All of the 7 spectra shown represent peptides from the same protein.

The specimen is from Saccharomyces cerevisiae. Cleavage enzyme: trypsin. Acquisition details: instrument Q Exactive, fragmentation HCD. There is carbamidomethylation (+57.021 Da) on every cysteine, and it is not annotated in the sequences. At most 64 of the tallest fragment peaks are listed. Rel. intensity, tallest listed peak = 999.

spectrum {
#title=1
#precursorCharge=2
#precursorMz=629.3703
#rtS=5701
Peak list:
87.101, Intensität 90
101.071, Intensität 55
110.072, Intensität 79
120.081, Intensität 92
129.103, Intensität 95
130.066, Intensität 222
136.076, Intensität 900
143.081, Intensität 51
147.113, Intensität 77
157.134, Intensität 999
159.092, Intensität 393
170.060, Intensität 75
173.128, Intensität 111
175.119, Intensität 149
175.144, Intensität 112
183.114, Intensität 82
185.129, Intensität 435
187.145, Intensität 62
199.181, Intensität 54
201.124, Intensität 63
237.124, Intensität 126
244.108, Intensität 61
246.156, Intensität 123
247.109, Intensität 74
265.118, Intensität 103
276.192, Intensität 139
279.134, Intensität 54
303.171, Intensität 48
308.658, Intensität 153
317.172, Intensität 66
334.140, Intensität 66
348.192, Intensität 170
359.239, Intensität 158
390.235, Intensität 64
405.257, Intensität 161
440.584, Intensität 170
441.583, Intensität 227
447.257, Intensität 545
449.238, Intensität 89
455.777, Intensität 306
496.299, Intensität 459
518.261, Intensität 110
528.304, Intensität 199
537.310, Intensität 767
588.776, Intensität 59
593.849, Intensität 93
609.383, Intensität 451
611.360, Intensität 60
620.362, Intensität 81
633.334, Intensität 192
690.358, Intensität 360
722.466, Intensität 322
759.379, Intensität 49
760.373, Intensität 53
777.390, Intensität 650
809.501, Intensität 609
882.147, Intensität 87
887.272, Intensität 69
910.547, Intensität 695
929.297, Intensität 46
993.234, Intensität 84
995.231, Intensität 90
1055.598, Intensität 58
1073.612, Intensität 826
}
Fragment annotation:
175.119 y1 +R
246.156 y2 +A
359.239 y3 +L
496.299 y4 +H
609.383 y5 +L
722.466 y6 +L
809.501 y7 +S
405.257 y7²⁺
910.547 y8 +T
455.777 y8²⁺
1073.612 y9 +Y
537.310 y9²⁺
593.849 y10²⁺ +I
185.129 b2 +AI
348.192 b3 +Y
449.238 b4 +T
1055.598 y9-H2O
528.304 y9-H2O²⁺
518.261 b5-H2O
157.134 a2
620.362 p-H2O²⁺
173.128 SL-CO internal
183.114 SL-H2O internal
201.124 SL internal
237.124 YT-CO internal
247.109 YT-H2O internal
265.118 YT internal
110.072 immonium H
136.076 immonium Y
Peptide: AIYTSLLHLAR (confident)

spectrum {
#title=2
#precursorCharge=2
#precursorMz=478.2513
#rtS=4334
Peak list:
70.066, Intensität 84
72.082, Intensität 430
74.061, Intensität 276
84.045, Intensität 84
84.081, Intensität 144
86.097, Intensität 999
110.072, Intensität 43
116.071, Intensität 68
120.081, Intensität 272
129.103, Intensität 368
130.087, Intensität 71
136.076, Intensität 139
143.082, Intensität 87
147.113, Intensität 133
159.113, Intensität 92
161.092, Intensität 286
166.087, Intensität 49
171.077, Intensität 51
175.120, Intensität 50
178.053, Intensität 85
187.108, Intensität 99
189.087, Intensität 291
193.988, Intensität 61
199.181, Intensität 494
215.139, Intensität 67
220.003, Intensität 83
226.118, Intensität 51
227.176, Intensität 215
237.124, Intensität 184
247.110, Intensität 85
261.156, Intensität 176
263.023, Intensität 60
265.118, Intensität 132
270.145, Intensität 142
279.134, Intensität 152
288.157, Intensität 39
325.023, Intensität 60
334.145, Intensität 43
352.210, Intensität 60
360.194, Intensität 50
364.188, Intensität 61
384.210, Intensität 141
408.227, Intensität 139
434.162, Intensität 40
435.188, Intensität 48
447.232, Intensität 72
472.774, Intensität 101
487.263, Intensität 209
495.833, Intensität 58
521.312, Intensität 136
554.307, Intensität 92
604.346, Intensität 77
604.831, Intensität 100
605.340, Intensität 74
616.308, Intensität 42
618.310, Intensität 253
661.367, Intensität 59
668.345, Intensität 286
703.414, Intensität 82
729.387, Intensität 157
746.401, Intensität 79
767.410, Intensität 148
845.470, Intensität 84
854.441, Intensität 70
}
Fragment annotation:
147.113 y1 +K
261.156 y2 +N
408.227 y3 +F
521.312 y4 +I
668.345 y5 +M(ox)
767.410 y6 +V
384.210 y6²⁺
854.441 y7 +S
189.087 b2 +TS
288.157 b3 +V
435.188 b4 +M(ox)
129.103 y1-H2O
130.087 y1-NH3
604.346 y5-CH4SO
703.414 y6-CH4SO
352.210 y6-CH4SO²⁺
171.077 b2-H2O
270.145 b3-H2O
74.061 a1
161.092 a2
159.113 SV-CO internal
187.108 SV internal
247.110 VM(ox) internal
334.145 SVM(ox) internal
360.194 VM(ox)I internal
72.082 immonium V
84.081 immonium K-NH3
86.097 immonium L/I
120.081 immonium F
Peptide: TSVM(ox)IFNK (confident)

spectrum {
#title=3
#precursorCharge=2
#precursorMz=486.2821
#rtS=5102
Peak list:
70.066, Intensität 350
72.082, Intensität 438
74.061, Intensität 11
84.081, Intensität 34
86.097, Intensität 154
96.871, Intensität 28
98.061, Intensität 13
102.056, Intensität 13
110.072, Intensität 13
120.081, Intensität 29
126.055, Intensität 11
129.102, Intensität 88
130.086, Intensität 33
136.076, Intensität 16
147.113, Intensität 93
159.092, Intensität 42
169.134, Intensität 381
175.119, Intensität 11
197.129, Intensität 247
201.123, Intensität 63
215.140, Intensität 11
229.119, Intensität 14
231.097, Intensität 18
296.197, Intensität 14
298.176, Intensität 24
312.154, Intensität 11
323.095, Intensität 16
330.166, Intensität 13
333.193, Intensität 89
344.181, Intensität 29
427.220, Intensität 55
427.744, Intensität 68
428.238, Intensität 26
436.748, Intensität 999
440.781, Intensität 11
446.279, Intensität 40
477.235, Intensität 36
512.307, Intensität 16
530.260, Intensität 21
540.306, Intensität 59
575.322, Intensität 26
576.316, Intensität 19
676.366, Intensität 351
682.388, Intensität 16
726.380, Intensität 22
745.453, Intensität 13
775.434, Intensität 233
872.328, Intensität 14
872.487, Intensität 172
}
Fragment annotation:
147.113 y1 +K
333.193 y2 +W
446.279 y3 +I
575.322 y4 +E
676.366 y5 +T
775.434 y6 +V
872.487 y7 +P
436.748 y7²⁺
197.129 b2 +VP
296.197 b3 +V
129.102 y1-H2O
130.086 y1-NH3
427.744 y7-H2O²⁺
428.238 y7-NH3²⁺
169.134 a2
201.123 VT internal
231.097 TE internal
298.176 PVT internal
312.154 VTE-H2O internal
330.166 VTE internal
344.181 TEI internal
427.220 PVTE internal
530.260 TEIW internal
540.306 PVTEI internal
726.380 PVTEIW internal
70.066 immonium P
72.082 immonium V
74.061 immonium T
84.081 immonium K-NH3
86.097 immonium L/I
102.056 immonium E
159.092 immonium W
Peptide: VPVTEIWK (confident)

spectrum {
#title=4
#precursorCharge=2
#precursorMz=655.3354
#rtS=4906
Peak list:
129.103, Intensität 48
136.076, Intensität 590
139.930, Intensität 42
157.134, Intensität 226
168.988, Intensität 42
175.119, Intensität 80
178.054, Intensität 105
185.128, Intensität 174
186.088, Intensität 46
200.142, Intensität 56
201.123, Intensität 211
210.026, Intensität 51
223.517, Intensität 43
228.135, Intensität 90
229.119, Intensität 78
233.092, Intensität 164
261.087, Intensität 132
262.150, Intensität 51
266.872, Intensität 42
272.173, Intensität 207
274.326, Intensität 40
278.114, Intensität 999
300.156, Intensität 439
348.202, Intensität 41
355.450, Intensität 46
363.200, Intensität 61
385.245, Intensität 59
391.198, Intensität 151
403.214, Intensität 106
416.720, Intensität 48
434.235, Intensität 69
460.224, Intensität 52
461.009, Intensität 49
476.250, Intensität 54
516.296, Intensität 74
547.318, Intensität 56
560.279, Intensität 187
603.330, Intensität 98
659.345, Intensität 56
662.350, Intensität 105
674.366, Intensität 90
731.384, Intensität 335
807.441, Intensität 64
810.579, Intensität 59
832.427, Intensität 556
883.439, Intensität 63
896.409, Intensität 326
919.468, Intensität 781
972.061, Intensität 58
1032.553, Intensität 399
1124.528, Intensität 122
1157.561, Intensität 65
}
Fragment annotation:
175.119 y1 +R
272.173 y2 +P
403.214 y3 +M
516.296 y4 +I
603.330 y5 +S
674.366 y6 +A
731.384 y7 +G
832.427 y8 +T
416.720 y8²⁺
919.468 y9 +S
1032.553 y10 +I
278.114 b2 +YN
391.198 b3 +I
261.087 b2-NH3
460.224 b4-H2O
363.200 a3
201.123 IS internal
228.135 NI internal
136.076 immonium Y
Peptide: YNISTGASIMPR (confident)

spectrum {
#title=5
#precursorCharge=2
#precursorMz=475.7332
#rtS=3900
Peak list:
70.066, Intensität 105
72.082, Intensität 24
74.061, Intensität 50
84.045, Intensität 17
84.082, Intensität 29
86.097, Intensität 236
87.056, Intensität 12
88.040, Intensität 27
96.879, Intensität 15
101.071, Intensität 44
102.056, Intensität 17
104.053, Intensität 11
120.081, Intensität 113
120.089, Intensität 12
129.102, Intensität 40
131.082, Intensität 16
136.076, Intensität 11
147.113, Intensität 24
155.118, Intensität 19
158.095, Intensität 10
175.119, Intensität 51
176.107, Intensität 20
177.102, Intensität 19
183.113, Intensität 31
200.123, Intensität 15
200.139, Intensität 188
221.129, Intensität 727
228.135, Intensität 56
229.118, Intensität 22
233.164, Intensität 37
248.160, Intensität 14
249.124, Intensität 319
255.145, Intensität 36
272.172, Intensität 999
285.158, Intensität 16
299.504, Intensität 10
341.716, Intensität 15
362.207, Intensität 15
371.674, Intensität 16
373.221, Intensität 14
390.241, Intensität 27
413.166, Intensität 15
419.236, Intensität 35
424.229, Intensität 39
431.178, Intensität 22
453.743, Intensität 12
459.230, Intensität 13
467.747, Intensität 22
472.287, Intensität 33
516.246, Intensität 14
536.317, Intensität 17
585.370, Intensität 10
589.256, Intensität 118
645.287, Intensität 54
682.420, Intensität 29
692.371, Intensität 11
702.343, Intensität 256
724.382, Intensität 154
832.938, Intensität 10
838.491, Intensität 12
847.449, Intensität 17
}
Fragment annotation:
175.119 y1 +R
272.172 y2 +P
589.256 y5 +DSD
702.343 y6 +I
249.124 b2 +TF
362.207 b3 +I
255.145 y2-NH3
74.061 a1
221.129 a2
229.118 ID internal
431.178 IDSD internal
70.066 immonium P
86.097 immonium L/I
88.040 immonium D
120.081 immonium F
Peptide: TFIDSDPR (fairly confident)
Likely co-fragmented peptide: TREEEPPIVTPR [z=3] - y3 373.221, y4 472.287, b4 516.246, y5 585.370, b5 645.287, y6 682.420

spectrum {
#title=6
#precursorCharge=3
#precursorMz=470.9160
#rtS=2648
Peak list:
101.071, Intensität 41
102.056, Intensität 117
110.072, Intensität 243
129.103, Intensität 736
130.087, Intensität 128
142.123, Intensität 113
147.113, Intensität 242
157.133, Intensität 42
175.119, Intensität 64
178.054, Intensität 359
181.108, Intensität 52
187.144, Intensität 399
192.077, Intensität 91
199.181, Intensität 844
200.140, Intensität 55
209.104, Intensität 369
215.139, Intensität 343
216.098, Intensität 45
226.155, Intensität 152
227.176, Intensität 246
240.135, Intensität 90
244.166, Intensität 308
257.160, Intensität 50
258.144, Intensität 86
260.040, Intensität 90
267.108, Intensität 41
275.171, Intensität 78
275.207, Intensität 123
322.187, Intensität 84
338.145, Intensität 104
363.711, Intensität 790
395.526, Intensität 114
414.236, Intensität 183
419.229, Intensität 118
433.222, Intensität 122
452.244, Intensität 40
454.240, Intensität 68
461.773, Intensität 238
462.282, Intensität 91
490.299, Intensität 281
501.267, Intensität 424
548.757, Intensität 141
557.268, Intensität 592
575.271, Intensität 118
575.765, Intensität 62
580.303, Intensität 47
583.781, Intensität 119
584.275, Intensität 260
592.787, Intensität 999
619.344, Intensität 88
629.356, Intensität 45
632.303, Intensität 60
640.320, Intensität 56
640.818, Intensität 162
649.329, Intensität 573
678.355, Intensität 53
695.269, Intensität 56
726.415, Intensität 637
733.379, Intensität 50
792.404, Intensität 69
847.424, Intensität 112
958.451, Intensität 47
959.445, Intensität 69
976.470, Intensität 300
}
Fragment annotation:
147.113 y1 +K
275.207 y2 +K
490.299 y4 +SQ
619.344 y5 +E
733.379 y6 +N
847.424 y7 +N
976.470 y8 +E
557.268 y9²⁺ +H
592.787 y10²⁺ +A
395.526 y10³⁺
649.329 y11²⁺ +L
433.222 y11³⁺
227.176 b2 +LL
678.355 b6
792.404 b7 +N
129.103 y1-H2O
130.087 y1-NH3
958.451 y8-H2O
959.445 y8-NH3
548.757 y9-NH3²⁺
583.781 y10-H2O²⁺
584.275 y10-NH3²⁺
640.320 y11-H2O²⁺
640.818 y11-NH3²⁺
199.181 a2
181.108 AH-CO internal
209.104 AH internal
216.098 SQ internal
257.160 QK internal
267.108 HE internal
322.187 LAH internal
338.145 AHE internal
101.071 immonium Q
102.056 immonium E
110.072 immonium H
Peptide: LLAHENNESQKK (confident)

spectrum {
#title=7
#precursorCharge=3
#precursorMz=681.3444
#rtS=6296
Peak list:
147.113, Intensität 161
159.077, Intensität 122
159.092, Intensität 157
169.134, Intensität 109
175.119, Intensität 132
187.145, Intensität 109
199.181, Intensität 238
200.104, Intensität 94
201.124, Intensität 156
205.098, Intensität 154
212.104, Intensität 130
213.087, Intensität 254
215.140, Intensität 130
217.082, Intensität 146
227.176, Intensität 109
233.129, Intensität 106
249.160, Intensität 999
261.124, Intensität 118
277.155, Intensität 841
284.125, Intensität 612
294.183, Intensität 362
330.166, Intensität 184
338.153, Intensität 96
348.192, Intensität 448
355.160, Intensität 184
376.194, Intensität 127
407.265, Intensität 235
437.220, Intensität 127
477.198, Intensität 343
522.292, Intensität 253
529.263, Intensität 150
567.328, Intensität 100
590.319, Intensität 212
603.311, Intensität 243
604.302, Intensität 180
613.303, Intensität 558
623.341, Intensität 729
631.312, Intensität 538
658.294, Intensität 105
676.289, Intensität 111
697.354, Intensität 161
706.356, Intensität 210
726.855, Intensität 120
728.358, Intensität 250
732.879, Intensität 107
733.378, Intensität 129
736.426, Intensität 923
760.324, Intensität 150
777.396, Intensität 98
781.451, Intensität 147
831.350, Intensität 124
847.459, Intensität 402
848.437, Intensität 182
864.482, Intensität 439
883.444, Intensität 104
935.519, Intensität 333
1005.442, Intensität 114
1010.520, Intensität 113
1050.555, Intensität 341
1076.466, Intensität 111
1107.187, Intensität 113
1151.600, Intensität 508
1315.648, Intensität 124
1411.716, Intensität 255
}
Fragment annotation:
147.113 y1 +K
294.183 y2 +F
407.265 y3 +I
522.292 y4 +D
623.341 y5 +T
736.426 y6 +L
864.482 y7 +Q
935.519 y8 +A
1050.555 y9 +D
1151.600 y10 +T
1411.716 y12 +PY
706.356 y12²⁺
883.444 y16²⁺
277.155 b2 +LY
348.192 b3 +A
631.312 b6 +PDA
728.358 b7 +P
847.459 y7-NH3
697.354 y12-H2O²⁺
732.879 y13-H2O²⁺
613.303 b6-H2O
249.160 a2
603.311 a6
187.145 LT-CO internal
200.104 AQ internal
213.087 PD internal
215.140 LT internal
217.082 TD internal
233.129 PY-CO internal
261.124 PY internal
284.125 APD internal
330.166 LTD internal
355.160 APDA internal
477.198 PYTD internal
733.378 y13-H2O²⁺ 13C
Peptide: LYAPDAPYTDAQLTDIFK (confident)

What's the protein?
Sister chromatid cohesion protein PDS5 (PDS5, Q04264).

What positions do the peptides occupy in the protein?
LYAPDAPYTDAQLTDIFK (86-103), TFIDSDPR (366-373), TSVMIFNK (377-384), VPVTEIWK (385-392), AIYTSLLHLAR (398-408), YNISTGASIMPR (616-627), LLAHENNESQKK (1198-1209).

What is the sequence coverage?
A total of 77 of 1277 residues (6%).